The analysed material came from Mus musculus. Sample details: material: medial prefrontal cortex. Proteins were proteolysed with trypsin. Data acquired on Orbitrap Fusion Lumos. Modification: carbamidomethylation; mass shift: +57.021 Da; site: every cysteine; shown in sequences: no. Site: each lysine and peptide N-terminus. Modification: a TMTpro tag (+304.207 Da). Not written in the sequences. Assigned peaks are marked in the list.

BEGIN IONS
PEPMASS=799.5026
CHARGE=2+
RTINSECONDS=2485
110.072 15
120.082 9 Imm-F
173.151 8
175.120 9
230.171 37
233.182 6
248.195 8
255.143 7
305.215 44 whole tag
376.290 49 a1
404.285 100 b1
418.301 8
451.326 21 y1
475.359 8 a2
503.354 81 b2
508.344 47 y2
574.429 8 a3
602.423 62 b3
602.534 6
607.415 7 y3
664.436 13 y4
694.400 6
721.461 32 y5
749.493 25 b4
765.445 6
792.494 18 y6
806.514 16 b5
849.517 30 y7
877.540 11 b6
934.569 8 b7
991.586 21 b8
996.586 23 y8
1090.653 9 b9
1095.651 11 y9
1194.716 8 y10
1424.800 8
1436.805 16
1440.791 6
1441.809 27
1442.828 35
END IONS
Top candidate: VVVFGAGGVGK, near certain, 99%
Mods: only the fixed ones
Error: +3.6 ppm
Bonds covered: 10 of 10
From protein: GTP-binding protein Di-Ras1 (Diras1, Q91Z61)
Species: Mus musculus
Observed mass: 1596.991 Da
Order taken from the database: none